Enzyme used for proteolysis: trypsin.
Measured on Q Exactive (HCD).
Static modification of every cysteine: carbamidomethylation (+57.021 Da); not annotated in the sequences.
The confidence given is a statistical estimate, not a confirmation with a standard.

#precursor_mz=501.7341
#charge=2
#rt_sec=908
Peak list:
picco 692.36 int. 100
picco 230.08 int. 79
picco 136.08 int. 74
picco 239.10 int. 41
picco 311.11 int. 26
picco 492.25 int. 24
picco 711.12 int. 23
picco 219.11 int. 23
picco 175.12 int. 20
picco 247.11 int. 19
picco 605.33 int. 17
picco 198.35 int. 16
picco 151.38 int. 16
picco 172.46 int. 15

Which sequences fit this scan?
{"YM(ox)SITSER": "99%"}

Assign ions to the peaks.
692.36 y6, 136.08 Y immonium, 311.11 b2, 492.25 y4, 175.12 y1, 247.11 b2-CH4SO, 605.33 y5

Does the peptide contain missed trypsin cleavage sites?
No, none.